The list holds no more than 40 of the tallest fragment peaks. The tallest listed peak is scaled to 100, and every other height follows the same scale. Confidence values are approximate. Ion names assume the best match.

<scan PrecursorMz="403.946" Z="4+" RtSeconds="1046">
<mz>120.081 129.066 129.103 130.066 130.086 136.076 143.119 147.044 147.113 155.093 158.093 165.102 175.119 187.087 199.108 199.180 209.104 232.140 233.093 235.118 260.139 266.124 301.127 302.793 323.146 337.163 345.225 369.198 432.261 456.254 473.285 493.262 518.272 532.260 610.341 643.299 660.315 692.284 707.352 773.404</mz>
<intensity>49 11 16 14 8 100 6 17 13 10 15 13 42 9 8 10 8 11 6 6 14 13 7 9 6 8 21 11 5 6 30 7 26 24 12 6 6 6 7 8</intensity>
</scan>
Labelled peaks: Y immonium at 136.076, y_1-NH3 at 158.093, y_1 at 175.119, internal NAH at 323.146, internal AHQ at 337.163, y_3 at 345.225, y_4-NH3 at 456.254, y_4 at 473.285, y_5 at 610.341, y_6 at 773.404
Candidate sequences:
  YNAHQPEYHQAVR [strong]
Bond coverage: 5 of 12
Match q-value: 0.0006
Neutral mass: 1611.755 Da

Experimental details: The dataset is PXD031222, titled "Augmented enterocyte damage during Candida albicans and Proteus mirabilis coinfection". Species listed for the study: Candida albicans and Proteus mirabilis HI4320. Proteins were proteolysed with trypsin. MS instrument: Q Exactive HF.